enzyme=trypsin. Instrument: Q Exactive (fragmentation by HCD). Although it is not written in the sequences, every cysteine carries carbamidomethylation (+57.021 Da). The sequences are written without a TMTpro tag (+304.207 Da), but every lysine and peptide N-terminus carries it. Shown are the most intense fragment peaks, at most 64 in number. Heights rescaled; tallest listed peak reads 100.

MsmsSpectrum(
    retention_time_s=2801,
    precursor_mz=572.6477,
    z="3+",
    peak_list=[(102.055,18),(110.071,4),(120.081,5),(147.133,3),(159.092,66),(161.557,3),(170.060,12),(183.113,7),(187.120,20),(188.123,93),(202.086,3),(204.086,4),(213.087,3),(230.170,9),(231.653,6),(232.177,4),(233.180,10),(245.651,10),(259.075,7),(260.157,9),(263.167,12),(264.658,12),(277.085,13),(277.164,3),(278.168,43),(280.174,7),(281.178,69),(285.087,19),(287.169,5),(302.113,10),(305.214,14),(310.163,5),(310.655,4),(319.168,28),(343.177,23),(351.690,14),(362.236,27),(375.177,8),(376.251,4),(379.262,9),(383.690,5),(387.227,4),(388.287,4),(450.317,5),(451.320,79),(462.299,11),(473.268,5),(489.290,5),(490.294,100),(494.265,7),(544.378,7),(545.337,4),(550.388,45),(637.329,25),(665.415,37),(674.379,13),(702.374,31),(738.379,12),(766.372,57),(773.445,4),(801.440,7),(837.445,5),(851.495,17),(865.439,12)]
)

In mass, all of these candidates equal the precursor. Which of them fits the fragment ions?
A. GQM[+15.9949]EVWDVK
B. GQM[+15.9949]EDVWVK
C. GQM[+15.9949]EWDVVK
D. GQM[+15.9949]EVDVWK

Option: A; peptide: GQM[+15.9949]EVWDVK. Looking at matched b and y ions, we get 9 for A, 6 for B, 6 for C and 7 for D.

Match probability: 99%
Interpreted peaks:
immonium E	102.055
immonium W	159.092
internal-M[+15.9949]E-H2O	259.075
internal-M[+15.9949]E	277.085
internal-WD	302.113
cleaved tag	305.214
b1	362.236
y1	451.320
a2	462.299
b2-NH3	473.268
b2	490.294
y2	550.388
b3	637.329
y3	665.415
b4-CH4SO	702.374
a4	738.379
b4	766.372
b5-CH4SO	801.440
a5	837.445
y4	851.495
b5	865.439